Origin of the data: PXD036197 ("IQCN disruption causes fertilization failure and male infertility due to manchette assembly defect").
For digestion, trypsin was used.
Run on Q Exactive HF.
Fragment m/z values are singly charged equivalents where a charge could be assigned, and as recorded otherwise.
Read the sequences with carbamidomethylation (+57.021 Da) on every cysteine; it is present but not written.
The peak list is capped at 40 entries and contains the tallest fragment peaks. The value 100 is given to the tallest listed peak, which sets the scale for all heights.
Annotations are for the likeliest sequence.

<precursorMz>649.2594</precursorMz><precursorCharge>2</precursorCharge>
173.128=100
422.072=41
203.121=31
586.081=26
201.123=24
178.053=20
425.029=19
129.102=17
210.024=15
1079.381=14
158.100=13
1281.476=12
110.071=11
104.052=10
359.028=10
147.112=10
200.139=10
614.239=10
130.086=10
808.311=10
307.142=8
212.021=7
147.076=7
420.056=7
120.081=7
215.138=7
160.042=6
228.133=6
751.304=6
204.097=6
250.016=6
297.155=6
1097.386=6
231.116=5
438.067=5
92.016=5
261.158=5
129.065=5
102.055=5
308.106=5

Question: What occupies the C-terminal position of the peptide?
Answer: K (lysine).

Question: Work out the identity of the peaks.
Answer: y1 +K = 147.112, y2 +C = 307.142, y4 +CF = 614.239, y5 +H = 751.304, y6 +G = 808.311, y8 +EC = 1097.386, b2 +SI = 201.123, y1-H2O = 129.102, y1-NH3 = 130.086, y8-H2O = 1079.381, a2 = 173.128, int CF = 308.106, Imm-E = 102.055, Imm-H = 110.071, Imm-F = 120.081

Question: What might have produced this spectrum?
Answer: SIECGHCFCK
Probability: 99%

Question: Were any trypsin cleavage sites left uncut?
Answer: Zero missed sites.

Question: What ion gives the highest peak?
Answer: The peak at m/z 173.128 belongs to a2, i.e. the first 2 residues (SI), charge 1+, minus CO.

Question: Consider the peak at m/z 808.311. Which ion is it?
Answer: The ion observed at m/z 808.311 is y6. It represents the last 6 residues (GHCFCK), charge 1+.